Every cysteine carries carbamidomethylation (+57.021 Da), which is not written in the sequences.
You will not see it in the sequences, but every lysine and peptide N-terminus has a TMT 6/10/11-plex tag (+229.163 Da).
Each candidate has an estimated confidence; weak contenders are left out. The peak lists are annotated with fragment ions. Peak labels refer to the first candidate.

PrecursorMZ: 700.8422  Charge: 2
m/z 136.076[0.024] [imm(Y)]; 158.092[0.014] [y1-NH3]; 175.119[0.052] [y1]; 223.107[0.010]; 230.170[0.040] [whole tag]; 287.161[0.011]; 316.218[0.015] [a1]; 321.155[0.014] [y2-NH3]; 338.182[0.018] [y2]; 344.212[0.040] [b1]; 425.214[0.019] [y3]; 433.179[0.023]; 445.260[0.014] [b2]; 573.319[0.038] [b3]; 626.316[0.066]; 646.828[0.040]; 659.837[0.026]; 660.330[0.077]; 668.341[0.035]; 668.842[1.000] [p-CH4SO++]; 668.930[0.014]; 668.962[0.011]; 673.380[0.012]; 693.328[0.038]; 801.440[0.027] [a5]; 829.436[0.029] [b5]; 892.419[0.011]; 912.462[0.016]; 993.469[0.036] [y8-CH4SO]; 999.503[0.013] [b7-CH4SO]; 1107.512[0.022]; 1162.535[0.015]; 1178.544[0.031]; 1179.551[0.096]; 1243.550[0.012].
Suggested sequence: NTQQQM[Oxidation]SYR (confidence 90%)
Mods: oxidation on M6 | Elemental formula: C54[13C]4H94N17[15N]O20S | Bonds covered: 7 of 8 | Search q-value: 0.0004 | Neutral mass: 1399.670 Da | Stretches of unproven order: none

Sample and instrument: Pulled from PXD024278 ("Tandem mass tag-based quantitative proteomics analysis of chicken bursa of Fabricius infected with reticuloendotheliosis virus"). Source organism: Gallus gallus. Recorded for this sample: strain: specific-pathogen-free chicken; material: bursa of Fabricius; fraction: 5. Digestion was done with trypsin. MS/MS on Q Exactive Plus, fragmentation by HCD.